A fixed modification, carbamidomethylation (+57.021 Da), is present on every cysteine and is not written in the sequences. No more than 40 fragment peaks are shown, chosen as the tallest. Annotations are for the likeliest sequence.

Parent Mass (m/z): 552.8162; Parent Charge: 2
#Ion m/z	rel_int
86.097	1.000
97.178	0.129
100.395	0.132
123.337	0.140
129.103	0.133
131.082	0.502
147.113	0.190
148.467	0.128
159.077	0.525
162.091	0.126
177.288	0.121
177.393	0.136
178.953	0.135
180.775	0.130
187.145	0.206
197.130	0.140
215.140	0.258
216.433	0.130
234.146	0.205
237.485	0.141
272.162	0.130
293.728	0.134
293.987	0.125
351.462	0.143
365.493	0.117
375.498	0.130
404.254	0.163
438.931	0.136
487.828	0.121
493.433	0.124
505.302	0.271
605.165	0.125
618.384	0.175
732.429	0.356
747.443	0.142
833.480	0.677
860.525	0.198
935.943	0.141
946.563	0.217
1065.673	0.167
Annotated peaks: 147.113 y1 +K, 234.146 y2 +S, 404.254 y4 +GL, 505.302 y5 +T, 618.384 y6 +L, 732.429 y7 +N, 833.480 y8 +T, 946.563 y9 +L, 159.077 b2 +SA, 272.162 b3 +L, 129.103 y1-H2O, 131.082 a2, 187.145 internal LT-CO, 197.130 internal LT-H2O, 215.140 internal LT, 86.097 imm. L/I
Best match: SALTNLTGLSK
Reliability: 99%
Mods: none
Chemical formula: C47H85N13O17
Share of listed intensity explained: 61%
Backbone bonds with an ion: 8 of 10
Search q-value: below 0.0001
Observed mass: 1103.618 Da

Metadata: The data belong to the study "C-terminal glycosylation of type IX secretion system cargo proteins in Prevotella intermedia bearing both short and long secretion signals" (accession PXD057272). organism=Prevotella intermedia ATCC 25611 = DSM 20706. Sample conditions: strain: ATCC 25611; medium: brain-heart infusion and tryptic soy broth with hemin, vitamin K and cysteine; time: 24 h growth. The protease here was trypsin. Data acquired on Orbitrap Fusion Lumos.